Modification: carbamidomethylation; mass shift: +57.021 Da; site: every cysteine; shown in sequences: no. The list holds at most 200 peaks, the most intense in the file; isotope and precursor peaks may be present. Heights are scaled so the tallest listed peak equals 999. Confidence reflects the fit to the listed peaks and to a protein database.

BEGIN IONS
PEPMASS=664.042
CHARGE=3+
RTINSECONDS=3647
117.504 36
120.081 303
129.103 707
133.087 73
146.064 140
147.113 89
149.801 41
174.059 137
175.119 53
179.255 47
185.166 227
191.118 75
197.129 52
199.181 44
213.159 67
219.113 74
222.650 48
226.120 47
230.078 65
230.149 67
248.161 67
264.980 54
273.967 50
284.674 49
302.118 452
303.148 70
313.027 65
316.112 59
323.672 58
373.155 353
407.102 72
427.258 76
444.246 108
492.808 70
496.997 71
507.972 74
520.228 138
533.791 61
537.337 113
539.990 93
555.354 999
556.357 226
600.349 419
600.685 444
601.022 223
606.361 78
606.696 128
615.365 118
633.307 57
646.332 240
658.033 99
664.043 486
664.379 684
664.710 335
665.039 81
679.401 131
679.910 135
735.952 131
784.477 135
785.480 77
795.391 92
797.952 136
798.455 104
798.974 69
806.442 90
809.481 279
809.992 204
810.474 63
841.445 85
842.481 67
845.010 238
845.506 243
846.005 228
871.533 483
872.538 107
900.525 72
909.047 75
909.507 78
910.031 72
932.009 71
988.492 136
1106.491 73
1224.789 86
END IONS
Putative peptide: (ac)-MQAFLKGTSISTKPPLTK
Probability correct: 99%
Runners-up: none in contention
Modified residues: acetylation on the N-terminus; Share of listed intensity explained: 64%; From protein: Replication factor C subunit 4 (RFC4, P35249); Position in protein: 1-18; Precursor neutral mass: 1989.104 Da; Residues the ladder does not order: G7-S9, S11-K13, P14-L16
Fragment annotation:
imm(F)	120.081
y1-H2O	129.103
a1	146.064
y1	147.113
b1	174.059
internal AF-CO	191.118
internal AF	219.113
y2-H2O	230.149
y2	248.161
b2	302.118
b3	373.155
y8-H2O++	427.258
y9++	492.808
b4	520.228
y5-H2O	537.337
y15+++	539.990
y5	555.354
y5 13C	556.357
y12-H2O++	606.361
y12++	615.365
b5	633.307
precursor-H2O+++	658.033
precursor+++	664.043
precursor+++ 13C	664.379
precursor+++ 13C2	664.710
precursor+++ 13C3	665.039
y13++	679.401
y14++	735.952
b15-H2O++	806.442
y15++	809.481
y16++	845.010
y16++ 13C	845.506
y16++ 13C2	846.005
y8	871.533
y8 13C	872.538
y17-NH3++	900.525
y17++	909.047
b9-H2O	988.492

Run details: The biological material was derived from Homo sapiens. Protein digestion was performed with trypsin. Fragmentation method: HCD.